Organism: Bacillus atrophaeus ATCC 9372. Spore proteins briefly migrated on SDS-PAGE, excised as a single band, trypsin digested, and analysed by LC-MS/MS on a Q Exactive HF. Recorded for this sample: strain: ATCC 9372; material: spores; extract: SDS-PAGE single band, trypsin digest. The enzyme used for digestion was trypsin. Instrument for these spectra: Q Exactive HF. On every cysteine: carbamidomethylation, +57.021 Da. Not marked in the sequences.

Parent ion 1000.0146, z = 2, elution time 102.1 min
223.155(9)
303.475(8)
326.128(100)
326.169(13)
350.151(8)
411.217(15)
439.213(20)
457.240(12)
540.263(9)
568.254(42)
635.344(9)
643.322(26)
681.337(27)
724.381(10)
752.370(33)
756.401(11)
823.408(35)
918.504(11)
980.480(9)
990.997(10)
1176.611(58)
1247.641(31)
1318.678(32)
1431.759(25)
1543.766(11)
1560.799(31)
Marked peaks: 457.240 y3, 643.322 y4, 756.401 y5, 980.480 y7, 1176.611 y9, 1247.641 y10, 1318.678 y11, 1431.759 y12, 1560.799 y13, 326.128 b3, 439.213 b4, 568.254 b5, 681.337 b6, 752.370 b7, 823.408 b8, 1543.766 y13-NH3, 411.217 a4, 990.997 precursor-H2O^2
Candidates: {"MGHIELAAPVSHIWYFK": "high, 99%"}
PTMs: none | Precursor mass error: -2.0 ppm | Explained intensity: 87% | Backbone bonds with an ion: 10 of 16 | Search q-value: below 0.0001 | Protein match: DNA-directed RNA polymerase subunit beta' (rpoC, A0ABM5M3F4) | Organism: Bacillus atrophaeus | Neutral mass: 1998.015 Da